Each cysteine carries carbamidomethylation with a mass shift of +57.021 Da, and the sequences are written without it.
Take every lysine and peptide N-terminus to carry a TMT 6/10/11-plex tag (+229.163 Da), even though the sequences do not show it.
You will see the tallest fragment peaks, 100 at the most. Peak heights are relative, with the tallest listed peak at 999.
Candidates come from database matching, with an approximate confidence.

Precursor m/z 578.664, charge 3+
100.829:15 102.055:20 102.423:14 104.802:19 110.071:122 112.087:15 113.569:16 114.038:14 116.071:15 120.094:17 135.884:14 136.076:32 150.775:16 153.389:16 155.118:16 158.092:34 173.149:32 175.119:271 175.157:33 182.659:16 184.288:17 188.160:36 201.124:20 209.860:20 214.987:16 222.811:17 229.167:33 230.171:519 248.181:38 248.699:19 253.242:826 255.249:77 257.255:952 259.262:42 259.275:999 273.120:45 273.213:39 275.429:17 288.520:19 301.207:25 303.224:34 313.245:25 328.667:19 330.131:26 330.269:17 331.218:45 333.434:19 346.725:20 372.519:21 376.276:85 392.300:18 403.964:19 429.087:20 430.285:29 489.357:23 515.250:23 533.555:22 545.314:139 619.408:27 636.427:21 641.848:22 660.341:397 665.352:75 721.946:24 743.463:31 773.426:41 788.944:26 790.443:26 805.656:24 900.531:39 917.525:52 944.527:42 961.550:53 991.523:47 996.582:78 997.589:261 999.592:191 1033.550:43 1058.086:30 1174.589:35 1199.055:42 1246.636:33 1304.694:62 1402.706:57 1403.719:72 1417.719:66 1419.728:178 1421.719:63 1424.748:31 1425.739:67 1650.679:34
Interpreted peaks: y1 +R at 175.119; y9 at 1304.694; b1 +T at 331.218; b2 +V at 430.285; b3 +D at 545.314; b4 +D at 660.341; b5 +L at 773.426; y1-NH3 at 158.092; y2-NH3 at 273.120; y4-NH3 at 743.463; a1 at 303.224; imm R-NH3 at 112.087; whole tag at 230.171
Best hit: TVDDLSNKIDR (99%)
PTMs: only the fixed ones; Calculated mass: 1732.9725 Da; Explained intensity: 22%; Bonds covered: 6 of 10

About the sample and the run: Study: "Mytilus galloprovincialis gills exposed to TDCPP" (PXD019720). Species: Mytilus galloprovincialis. The proteins were cleaved with trypsin. Source instrument: LTQ Orbitrap Elite.